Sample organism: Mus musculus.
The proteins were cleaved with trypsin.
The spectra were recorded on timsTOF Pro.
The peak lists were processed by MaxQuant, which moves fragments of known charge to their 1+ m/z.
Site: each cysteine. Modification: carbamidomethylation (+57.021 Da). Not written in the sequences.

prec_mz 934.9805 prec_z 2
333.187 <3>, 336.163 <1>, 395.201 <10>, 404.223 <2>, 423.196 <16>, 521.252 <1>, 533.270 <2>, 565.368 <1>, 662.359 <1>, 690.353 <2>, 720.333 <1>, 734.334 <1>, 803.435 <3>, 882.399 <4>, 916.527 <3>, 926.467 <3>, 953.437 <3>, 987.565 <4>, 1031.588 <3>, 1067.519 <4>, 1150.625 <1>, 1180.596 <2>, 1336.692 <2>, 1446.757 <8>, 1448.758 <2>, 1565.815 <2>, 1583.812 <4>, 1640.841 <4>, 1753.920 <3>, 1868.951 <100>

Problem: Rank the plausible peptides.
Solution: {"DLGHPGLLLAYGEEAWK": "99%"}

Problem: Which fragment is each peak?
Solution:
333.19 y2
395.20 a4
404.22 y3
423.20 b4
533.27 y4
565.37 internal PGLLLA
662.36 a7
690.35 b7
803.44 b8
882.40 y7
916.53 b9
926.47 prec-NH3^2
953.44 y8
987.57 b10
1150.63 b11
1336.69 b13
1446.76 y13
1565.82 y14-H2O
1583.81 y14
1640.84 y15
1753.92 y16
1868.95 prec

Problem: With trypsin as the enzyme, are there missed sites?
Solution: There are none.

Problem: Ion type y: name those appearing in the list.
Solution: y2, y3, y4, y7, y8, y13, y14, y15 and y16.

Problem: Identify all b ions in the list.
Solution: b4, b7, b8, b9, b10, b11 and b13.